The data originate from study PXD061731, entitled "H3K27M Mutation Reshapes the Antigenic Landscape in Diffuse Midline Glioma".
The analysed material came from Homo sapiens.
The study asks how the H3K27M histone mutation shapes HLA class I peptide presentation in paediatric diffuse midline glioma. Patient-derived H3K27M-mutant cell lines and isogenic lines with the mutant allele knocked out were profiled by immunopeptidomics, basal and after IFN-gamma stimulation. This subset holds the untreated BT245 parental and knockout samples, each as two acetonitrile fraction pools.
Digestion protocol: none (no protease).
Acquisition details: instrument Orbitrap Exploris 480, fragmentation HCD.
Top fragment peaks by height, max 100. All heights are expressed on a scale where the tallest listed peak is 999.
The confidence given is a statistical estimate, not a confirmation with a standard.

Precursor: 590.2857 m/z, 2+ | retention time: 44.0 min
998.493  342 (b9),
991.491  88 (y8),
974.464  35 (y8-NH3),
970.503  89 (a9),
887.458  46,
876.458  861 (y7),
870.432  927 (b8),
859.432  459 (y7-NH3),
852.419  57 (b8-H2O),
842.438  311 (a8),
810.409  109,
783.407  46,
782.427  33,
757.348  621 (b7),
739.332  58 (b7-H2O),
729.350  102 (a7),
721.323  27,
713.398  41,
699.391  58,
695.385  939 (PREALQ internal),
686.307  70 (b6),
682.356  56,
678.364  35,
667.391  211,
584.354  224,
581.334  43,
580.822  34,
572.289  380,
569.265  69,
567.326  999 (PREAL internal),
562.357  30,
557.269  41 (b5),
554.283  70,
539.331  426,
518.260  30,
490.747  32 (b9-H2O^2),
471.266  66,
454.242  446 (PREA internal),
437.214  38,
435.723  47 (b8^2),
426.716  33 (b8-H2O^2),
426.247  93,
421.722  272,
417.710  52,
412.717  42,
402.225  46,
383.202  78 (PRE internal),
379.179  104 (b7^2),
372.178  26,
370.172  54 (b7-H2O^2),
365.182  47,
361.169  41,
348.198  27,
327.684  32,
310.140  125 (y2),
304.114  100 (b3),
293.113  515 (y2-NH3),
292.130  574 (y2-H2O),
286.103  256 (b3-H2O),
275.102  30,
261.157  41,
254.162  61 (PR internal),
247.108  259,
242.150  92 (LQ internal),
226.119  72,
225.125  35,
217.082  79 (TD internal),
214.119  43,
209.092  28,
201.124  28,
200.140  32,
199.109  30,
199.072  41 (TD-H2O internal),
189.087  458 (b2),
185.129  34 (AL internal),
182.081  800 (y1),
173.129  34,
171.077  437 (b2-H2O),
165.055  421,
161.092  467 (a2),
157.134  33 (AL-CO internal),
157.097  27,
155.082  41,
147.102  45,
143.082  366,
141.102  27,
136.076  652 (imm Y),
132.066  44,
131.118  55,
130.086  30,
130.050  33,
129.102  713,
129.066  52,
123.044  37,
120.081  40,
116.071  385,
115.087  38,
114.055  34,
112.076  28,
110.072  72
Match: STDPREALQY
Est. probability: 99%
Formula: C50H78N14O19
Monoisotopic mass: 1178.5568 Da
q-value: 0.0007
Precursor neutral mass: 1178.557 Da
Order not shown by the fragments: S1-T2, P4-R5